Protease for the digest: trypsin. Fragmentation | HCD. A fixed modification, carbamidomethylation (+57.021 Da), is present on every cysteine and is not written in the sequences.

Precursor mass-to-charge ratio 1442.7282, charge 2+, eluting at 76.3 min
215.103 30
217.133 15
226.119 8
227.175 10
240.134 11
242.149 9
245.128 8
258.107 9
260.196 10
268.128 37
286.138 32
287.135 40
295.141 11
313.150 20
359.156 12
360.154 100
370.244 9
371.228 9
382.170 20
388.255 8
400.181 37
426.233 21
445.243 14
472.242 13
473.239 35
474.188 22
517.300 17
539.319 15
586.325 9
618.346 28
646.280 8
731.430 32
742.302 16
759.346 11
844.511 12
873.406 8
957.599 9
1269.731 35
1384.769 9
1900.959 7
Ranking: {"[Acetyl]-ATANPFDLLGDDVEDPSQLILTEQLK": "good, 90%"}
PTMs: acetylation on the N-terminus; Error: +1.0 ppm; Bonds covered: 12 of 25; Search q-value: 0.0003
Labelled peaks: b2 (215.103) | internal PF-CO (217.133) | internal LL (227.175) | internal QL (242.149) | internal PF (245.128) | internal EQ (258.107) | y2 (260.196) | b3-H2O (268.128) | b3 (286.138) | internal TAN (287.135) | internal PSQ-H2O (295.141) | internal PSQ (313.150) | internal TEQ (359.156) | internal PFD (360.154) | y3-H2O (370.244) | y3-NH3 (371.228) | b4-H2O (382.170) | y3 (388.255) | b4 (400.181) | internal PSQL (426.233) | internal LTEQ (472.242) | internal PFDL (473.239) | y4 (517.300) | internal PSQLI (539.319) | internal PFDLL (586.325) | y5 (618.346) | y6 (731.430) | b7-NH3 (742.302) | y7 (844.511) | y8 (957.599) | y11 (1269.731) | y12 (1384.769)